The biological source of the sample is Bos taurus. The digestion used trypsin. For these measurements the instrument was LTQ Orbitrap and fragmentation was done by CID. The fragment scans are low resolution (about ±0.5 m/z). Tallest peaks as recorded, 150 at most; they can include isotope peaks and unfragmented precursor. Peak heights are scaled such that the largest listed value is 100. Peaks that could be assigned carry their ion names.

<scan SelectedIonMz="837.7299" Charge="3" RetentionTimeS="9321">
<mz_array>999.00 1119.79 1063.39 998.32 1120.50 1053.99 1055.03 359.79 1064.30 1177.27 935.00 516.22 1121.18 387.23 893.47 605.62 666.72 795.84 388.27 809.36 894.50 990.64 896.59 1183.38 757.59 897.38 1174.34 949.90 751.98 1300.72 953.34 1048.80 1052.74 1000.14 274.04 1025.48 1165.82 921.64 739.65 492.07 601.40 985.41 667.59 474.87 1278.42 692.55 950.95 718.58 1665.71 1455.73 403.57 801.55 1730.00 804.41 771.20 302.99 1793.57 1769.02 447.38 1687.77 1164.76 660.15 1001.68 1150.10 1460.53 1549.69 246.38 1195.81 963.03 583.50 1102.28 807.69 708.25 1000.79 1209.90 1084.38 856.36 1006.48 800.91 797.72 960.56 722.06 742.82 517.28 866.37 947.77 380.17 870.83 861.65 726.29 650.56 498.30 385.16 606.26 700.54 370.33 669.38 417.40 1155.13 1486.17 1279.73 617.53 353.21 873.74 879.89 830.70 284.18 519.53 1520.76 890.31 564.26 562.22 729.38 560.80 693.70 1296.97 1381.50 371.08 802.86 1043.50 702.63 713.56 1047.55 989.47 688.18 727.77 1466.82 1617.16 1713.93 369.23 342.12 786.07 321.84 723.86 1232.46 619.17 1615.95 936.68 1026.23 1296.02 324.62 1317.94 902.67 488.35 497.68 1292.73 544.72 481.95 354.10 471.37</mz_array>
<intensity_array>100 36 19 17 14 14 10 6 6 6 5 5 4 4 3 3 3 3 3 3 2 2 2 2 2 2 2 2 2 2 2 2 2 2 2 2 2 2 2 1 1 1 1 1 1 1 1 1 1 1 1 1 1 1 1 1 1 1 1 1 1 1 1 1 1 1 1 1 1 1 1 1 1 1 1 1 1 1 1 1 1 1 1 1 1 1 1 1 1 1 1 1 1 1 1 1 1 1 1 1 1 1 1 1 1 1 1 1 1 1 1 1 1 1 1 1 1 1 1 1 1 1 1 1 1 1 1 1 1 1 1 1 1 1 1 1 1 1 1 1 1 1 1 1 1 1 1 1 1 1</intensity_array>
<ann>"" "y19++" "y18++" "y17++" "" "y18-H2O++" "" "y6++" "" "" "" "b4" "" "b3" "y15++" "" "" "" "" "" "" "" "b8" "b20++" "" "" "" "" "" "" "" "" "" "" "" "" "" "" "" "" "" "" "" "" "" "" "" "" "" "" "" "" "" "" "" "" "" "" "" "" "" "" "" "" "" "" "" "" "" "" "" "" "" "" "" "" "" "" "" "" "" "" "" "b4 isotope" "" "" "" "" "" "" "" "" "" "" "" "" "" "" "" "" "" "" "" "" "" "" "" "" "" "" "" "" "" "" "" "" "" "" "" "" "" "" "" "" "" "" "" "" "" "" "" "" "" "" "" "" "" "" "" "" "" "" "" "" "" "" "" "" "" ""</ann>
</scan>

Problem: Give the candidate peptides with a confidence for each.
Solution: C[Carbamidomethyl]LLEPLGLC[Carbamidomethyl]C[Carbamidomethyl]TFVDDISAYHK, probability 99%

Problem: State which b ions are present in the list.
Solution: b3, b4, b8 and b20.

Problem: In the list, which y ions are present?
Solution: y6, y15, y17, y18 and y19.